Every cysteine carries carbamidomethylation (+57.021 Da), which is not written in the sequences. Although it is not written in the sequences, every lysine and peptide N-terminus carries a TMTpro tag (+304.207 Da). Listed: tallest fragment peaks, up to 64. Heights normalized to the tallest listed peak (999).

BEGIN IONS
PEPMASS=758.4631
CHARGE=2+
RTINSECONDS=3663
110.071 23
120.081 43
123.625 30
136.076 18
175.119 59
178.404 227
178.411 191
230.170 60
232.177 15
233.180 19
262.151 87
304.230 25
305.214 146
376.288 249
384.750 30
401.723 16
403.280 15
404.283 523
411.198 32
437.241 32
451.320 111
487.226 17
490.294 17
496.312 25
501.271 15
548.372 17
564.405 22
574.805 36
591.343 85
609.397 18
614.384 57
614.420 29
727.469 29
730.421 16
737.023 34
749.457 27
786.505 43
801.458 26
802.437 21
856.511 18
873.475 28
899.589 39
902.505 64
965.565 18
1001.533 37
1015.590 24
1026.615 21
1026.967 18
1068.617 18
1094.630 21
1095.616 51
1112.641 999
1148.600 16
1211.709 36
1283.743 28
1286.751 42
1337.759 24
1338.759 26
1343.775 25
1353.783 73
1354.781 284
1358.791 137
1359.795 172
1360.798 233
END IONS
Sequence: VPLTALLNQSR
Match confidence: secure, 99%
Modifications: only the fixed ones; Calculated mass: 1514.9105 Da; Intensity explained: 50%; Bonds covered: 8 of 10; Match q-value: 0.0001
Annotation: 175.119: y1 | 262.151: y2 | 730.421: y6 | 801.458: y7 | 902.505: y8 | 1015.590: y9 | 1112.641: y10 | 404.283: b1 | 614.420: b3 | 786.505: b5 | 899.589: b6 | 487.226: y4-17 | 1094.630: y10-18 | 1095.616: y10-17 | 376.288: a1 | 749.457: precursor-18(2+) | 496.312: int. PLTAL | 609.397: int. PLTALL | 305.214: whole tag

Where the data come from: The biological material was derived from Homo sapiens. Proteins were proteolysed with trypsin. Recorded with HCD fragmentation (instrument: Orbitrap Fusion Lumos).